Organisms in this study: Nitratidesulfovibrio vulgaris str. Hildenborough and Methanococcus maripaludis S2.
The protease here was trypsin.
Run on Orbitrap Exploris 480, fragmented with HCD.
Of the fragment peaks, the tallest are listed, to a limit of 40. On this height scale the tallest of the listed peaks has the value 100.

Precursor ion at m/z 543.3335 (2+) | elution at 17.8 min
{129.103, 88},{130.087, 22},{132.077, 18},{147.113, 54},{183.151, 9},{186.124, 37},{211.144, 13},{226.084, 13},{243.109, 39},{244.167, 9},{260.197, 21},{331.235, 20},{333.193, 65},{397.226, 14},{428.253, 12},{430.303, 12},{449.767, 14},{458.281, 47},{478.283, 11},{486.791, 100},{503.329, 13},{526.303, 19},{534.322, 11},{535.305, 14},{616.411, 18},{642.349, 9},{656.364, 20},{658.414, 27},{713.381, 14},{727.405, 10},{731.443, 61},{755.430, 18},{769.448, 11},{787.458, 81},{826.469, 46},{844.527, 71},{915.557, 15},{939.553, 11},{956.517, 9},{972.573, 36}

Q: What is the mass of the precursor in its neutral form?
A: Evaluating 2 × (m/z − 1.00728) gives 1084.652 Da.

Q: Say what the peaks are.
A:
y(1)	147.11
y(2)	260.20
y(3)	331.24
y(4)	430.30
y(6)	658.41
y(7)	787.46
y(8)	915.56
y(8) 2+	458.28
y(9)	972.57
y(9) 2+	486.79
b(4)	428.25
b(6)	656.36
b(7)	755.43
b(8)	826.47
b(9)	939.55
y(1)-H2O	129.10
y(1)-NH3	130.09
y(7)-H2O	769.45
y(8)-NH3 2+	449.77
parent-H2O 2+	534.32
GK internal	186.12

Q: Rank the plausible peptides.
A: LGKEDIVAIK 0.99
Likely interfering peptide: NQIDLSLKR (2+), giving b(2) 243.11, y(4) 503.33, y(5) 616.41, y(6) 731.44, y(7) 844.53